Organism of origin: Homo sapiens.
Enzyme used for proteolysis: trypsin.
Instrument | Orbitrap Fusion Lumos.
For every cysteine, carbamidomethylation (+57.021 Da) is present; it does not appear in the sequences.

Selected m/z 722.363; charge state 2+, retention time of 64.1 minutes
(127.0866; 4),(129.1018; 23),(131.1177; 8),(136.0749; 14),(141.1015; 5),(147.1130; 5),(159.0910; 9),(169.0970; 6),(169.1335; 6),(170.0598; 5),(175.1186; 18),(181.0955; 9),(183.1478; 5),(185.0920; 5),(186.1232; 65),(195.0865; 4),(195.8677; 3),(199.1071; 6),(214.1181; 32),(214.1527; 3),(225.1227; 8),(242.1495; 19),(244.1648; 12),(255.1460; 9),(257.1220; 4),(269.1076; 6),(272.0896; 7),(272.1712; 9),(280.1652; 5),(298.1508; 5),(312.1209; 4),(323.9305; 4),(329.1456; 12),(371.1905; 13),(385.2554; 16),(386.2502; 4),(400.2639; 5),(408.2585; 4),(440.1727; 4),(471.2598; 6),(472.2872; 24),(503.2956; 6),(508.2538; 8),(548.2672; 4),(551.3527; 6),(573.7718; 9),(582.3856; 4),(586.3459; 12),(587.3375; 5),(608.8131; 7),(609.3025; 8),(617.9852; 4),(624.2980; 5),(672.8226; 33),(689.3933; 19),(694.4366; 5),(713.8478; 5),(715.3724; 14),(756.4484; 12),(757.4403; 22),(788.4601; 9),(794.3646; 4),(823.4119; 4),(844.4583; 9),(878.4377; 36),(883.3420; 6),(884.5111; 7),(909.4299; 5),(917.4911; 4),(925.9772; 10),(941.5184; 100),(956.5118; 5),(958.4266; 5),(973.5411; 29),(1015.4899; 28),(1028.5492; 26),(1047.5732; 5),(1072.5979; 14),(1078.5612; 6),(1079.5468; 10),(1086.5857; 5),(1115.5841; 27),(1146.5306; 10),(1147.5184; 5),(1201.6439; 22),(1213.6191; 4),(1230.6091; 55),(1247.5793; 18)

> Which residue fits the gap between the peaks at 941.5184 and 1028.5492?
The spacing of 87.0308 matches serine (S), whose residue mass is 87.0320.

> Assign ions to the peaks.
175.12 y1, 186.12 a2, 214.12 b2, 312.12 b3-17, 329.15 b3, 385.26 y3, 471.26 y8^2+, 713.85 parent-17^2+, 757.44 y6, 844.46 y7, 941.52 y8, 1028.55 y9, 1115.58 y10, 1230.61 y11

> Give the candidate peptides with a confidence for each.
NVDSSPSPFQPLR (98%)